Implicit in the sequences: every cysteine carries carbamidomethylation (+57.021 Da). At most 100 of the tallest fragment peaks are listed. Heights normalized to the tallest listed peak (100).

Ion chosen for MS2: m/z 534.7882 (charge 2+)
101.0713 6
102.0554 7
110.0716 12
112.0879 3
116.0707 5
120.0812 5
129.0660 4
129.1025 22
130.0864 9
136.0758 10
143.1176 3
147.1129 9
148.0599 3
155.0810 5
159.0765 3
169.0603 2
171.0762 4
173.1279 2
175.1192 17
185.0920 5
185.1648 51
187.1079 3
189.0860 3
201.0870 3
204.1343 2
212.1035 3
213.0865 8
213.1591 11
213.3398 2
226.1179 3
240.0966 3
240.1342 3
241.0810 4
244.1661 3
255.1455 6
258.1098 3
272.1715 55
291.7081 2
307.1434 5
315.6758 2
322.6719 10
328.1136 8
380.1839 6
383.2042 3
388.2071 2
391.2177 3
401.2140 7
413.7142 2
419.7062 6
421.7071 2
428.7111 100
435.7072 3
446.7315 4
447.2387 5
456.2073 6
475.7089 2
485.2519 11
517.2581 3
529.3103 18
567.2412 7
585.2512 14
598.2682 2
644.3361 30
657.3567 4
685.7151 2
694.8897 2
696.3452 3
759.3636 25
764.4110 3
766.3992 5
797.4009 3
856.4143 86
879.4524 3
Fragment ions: 175.1192 is y1 +R; 272.1715 is y2 +P; 401.2140 is y3 +E; 529.3103 is y4 +K; 644.3361 is y5 +D; 322.6719 is y5^2; 759.3636 is y6 +D; 380.1839 is y6^2; 856.4143 is y7 +P; 428.7111 is y7^2; 485.2519 is y8^2 +L; 213.1591 is b2 +VL; 797.4009 is b7; 255.1455 is y2-17; 383.2042 is y3-18; 419.7062 is y7-18^2; 185.1648 is a2; 185.0920 is int(PD-28); 213.0865 is int(PD); 328.1136 is int(PDD); 456.2073 is int(PDDK); 585.2512 is int(PDDKE); 102.0554 is immonium E; 112.0879 is immonium R-17
Best hit: VLPDDKEPR (prob. 99%)
Modifications: none
Share of listed intensity explained: 71%
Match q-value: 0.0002
Precursor neutral mass: 1067.562 Da
Residues the ladder does not order: none

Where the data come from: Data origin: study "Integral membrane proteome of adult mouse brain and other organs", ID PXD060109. The sample is from Mus musculus. Sample details: genotype: wild type; material: bladder; extract: integral membrane fraction (carbonate-extracted); time: adult. The digestion used trypsin.